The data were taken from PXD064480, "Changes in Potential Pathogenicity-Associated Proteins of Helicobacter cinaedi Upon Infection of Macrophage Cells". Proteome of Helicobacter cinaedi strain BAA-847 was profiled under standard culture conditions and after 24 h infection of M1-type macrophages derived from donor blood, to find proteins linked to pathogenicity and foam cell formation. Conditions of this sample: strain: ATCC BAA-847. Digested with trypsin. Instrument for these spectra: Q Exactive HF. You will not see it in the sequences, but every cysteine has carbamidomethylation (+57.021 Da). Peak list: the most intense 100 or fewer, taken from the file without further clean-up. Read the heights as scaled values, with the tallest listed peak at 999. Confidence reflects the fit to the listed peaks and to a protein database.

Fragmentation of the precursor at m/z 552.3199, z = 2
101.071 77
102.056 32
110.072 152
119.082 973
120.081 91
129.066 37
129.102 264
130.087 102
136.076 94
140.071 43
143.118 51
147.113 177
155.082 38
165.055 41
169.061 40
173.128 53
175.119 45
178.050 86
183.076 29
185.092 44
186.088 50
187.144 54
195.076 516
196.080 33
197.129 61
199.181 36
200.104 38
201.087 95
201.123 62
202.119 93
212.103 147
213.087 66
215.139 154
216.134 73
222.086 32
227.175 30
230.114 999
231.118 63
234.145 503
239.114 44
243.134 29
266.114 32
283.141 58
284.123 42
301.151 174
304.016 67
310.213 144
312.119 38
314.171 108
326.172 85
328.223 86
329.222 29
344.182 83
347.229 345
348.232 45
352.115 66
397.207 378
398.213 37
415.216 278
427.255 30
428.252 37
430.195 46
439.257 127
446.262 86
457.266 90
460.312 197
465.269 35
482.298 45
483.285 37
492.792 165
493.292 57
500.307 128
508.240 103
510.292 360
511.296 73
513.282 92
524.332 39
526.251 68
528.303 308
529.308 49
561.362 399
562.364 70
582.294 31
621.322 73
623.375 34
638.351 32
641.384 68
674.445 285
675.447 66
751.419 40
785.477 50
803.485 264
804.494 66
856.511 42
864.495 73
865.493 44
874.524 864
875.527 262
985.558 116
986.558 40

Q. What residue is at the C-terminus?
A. Lysine, symbol K.

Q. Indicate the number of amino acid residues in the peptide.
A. It contains 10 residues.

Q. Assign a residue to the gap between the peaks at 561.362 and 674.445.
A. Observed 113.083, residue mass 113.084, matched to leucine or isoleucine (L/I).

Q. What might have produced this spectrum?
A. {"TQAEITLISK": 0.99}

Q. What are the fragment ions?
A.
immonium Q 101.071
immonium E 102.056
y1-H2O 129.102
y1-NH3 130.087
y1 147.113
internal IS-CO 173.128
internal AE-H2O 183.076
internal IT-CO 187.144
internal IT-H2O 197.129
internal LI-CO 199.181
internal QA 200.104
internal AE 201.087
internal IS 201.123
a2 202.119
b2-H2O 212.103
b2-NH3 213.087
internal IT 215.139
y2-H2O 216.134
internal LI 227.175
b2 230.114
b2 isotope 231.118
y2 234.145
internal EI 243.134
b3-H2O 283.141
b3-NH3 284.123
b3 301.151
internal ITL-H2O 310.213
internal AEI 314.171
internal EIT-H2O 326.172
internal ITL 328.223
internal EIT 344.182
y3 347.229
y3 isotope 348.232
internal AEIT 415.216
b4 430.195
internal EITL 457.266
y4 460.312
y9-H2O++ 492.792
y9-H2O++ isotope 493.292
b5-NH3 526.251
y5 561.362
y5 isotope 562.364
y6 674.445
y6 isotope 675.447
y7-H2O 785.477
y7 803.485
y7 isotope 804.494
y8-H2O 856.511
y8 874.524
y8 isotope 875.527
y9-NH3 985.558
y9-NH3 isotope 986.558

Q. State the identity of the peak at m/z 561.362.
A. The peak at m/z 561.362 is the ion y5, which here means the last 5 residues (TLISK), charge 1+.